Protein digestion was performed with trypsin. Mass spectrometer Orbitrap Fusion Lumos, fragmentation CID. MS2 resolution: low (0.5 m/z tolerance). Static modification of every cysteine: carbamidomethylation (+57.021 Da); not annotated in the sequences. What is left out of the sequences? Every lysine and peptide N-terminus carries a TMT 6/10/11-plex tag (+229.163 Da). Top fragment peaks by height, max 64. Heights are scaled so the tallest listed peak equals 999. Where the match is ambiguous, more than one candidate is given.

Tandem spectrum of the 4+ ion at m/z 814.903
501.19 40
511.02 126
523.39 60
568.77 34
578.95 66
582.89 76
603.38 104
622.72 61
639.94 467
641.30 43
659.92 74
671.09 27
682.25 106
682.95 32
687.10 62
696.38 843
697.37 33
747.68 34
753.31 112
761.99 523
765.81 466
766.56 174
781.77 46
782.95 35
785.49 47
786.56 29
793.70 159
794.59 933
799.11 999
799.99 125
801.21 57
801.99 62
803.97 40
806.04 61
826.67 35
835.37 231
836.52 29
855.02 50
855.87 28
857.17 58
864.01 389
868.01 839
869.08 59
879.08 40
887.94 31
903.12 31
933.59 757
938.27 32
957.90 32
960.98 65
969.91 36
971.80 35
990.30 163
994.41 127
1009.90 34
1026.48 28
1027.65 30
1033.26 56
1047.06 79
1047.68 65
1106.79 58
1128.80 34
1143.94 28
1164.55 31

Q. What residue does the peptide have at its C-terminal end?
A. K = lysine.

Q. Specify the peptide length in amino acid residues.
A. Residue count: 23.

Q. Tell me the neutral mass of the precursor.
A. 3255.583 Da, which is the difference m/z − 1.00728 multiplied by 4.

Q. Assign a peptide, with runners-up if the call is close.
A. DMHGDSEYNIMFGPDICGPGTKK (confidence 99%)

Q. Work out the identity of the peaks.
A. 603.38 -> y7^2, 639.94 -> b9^2, 696.38 -> b10^2, 761.99 -> b11^2, 794.59 -> y11^2, 835.37 -> b12^2, 864.01 -> b13^2, 868.01 -> y12^2, 933.59 -> y13^2, 990.30 -> y14^2, 1027.65 -> y6-H2O, 1047.06 -> y15^2, 1164.55 -> b8